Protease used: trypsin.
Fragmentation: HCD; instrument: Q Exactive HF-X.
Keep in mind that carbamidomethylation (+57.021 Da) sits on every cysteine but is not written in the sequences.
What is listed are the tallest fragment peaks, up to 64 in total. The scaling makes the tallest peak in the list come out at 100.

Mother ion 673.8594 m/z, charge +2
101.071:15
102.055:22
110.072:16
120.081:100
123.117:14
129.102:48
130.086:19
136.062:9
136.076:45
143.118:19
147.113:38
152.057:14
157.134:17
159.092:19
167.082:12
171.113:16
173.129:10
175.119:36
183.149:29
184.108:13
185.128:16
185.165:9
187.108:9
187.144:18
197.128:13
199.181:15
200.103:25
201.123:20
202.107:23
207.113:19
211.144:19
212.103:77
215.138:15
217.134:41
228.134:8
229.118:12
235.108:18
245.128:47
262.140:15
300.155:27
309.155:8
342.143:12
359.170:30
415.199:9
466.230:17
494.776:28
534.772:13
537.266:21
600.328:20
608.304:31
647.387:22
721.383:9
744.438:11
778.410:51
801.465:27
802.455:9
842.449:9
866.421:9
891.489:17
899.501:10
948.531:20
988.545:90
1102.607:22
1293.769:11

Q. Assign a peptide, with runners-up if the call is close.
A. FPNPIGLAAGFDK, probability 0.99

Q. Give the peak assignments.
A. 120.081: F immonium | 129.102: y1-H2O | 130.086: y1-NH3 | 143.118: internal-IG-CO | 147.113: y1 | 157.134: internal-LA-CO | 171.113: internal-IG | 183.149: internal-PI-CO | 184.108: internal-PN-CO | 185.128: internal-LA | 200.103: internal-AAG | 211.144: internal-PI | 212.103: internal-PN | 217.134: a2 | 245.128: b2 | 262.140: y2 | 309.155: internal-PNP | 342.143: b3-NH3 | 359.170: b3 | 466.230: y4 | 494.776: y10++ | 537.266: y5 | 600.328: y12++ | 608.304: y6 | 721.383: y7 | 778.410: y8 | 891.489: y9 | 988.545: y10

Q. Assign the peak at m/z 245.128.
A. The identity of the m/z 245.128 peak is b2: the first 2 residues (FP), charge 1+.

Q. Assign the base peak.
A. The annotation at m/z 120.081 is F immonium, which stands for the immonium ion of phenylalanine.